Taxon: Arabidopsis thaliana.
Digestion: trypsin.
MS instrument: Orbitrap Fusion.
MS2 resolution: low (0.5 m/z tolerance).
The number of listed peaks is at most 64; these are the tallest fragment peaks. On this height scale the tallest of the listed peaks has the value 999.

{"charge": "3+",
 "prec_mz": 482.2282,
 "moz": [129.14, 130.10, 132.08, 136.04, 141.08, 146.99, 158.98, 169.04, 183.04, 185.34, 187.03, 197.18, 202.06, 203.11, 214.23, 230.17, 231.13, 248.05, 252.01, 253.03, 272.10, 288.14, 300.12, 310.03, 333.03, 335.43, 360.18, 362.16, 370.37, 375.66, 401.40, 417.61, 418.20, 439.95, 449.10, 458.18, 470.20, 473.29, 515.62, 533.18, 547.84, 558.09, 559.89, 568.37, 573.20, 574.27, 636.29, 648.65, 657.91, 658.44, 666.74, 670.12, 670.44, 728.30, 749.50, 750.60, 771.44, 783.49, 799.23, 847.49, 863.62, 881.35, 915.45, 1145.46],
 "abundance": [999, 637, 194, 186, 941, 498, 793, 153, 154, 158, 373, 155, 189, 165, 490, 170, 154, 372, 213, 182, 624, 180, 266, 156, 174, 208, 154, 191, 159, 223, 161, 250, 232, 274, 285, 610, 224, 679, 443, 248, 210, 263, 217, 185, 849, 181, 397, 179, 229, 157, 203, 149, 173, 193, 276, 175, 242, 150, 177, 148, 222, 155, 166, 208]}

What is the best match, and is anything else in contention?
LWDDGSTHDAVTK
How sure: near certain
Other contenders: nothing close

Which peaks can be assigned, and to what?
146.99 [y_1], 158.98 [immonium W], 248.05 [y_2], 272.10 [a_2], 300.12 [b_2], 418.20 [y_4], 458.18 [y_9(2+)], 515.62 [y_10(2+)], 533.18 [y_5], 573.20 [y_11(2+)], 666.74 [y_12(2+)], 771.44 [y_7], 915.45 [y_9], 1145.46 [y_11]

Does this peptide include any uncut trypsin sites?
None.

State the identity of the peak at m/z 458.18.
The identity of the m/z 458.18 peak is y_9(2+): the last 9 residues (GSTHDAVTK), charge 2+.